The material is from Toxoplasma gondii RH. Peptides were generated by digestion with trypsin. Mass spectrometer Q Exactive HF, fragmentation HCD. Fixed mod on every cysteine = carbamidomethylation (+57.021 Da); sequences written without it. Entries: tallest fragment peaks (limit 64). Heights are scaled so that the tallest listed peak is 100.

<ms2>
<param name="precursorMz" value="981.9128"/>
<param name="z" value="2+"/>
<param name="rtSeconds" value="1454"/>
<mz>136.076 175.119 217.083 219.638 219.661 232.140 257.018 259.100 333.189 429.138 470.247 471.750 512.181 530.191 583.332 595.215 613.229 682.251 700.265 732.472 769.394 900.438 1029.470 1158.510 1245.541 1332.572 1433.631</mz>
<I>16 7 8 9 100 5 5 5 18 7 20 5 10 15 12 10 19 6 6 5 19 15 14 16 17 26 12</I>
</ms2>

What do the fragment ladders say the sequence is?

Precursor m/z 981.9128 at 2+ works out to 1961.811 Da neutral mass.

y series from the C-terminal end, starting value H2O + H+ (19.018):
y1 175.119: +156.101 = R
y2 232.140: +57.021 = G
y3 333.189: +101.049 = T
y4 470.247: +137.058 = H
y5 583.332: +113.085 = L/I
y(n) 769.394: +186.062 = possibly W, or A + D, or E + G (order not shown)
y(n) 900.438: +131.044 = M
y(n) 1029.470: +129.032 = E
y(n) 1158.510: +129.040 = E
y(n) 1245.541: +87.031 = S
y(n) 1332.572: +87.031 = S
y(n) 1433.631: +101.059 = T
Gap between the last y ion and the whole peptide (MH+): 529.19 = a gap, not read here

b ladder from the N-terminus, baseline proton = 1.007:
b(n) 429.138: +428.131 = a gap, not read here
b(n) 530.191: +101.053 = T

Combined: <gap 428.131>TTSSEEM<gap 186.062>LHTGR. These steps give only the mass of each gap. L is written for L/I.

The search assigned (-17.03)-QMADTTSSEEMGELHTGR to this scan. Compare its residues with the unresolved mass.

428.131 Da is (-17.03)-QMAD, whose residues add up to 428.137.
186.062 Da is GE, whose residues add up to 186.064.
Total: 1961.810 Da calculated, 1961.811 Da from the precursor.

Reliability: confident, 99%
Matched peaks:
m/z 175.119: y1+
m/z 217.083: int DT
m/z 232.140: y2+
m/z 333.189: y3+
m/z 429.138: b4+
m/z 470.247: y4+
m/z 512.181: b5-H2O+
m/z 530.191: b5+
m/z 583.332: y5+
m/z 613.229: b6-H2O+
m/z 700.265: b7-H2O+
m/z 769.394: y7+
m/z 900.438: y8+
m/z 1029.470: y9+
m/z 1158.510: y10+
m/z 1245.541: y11+
m/z 1332.572: y12+
m/z 1433.631: y13+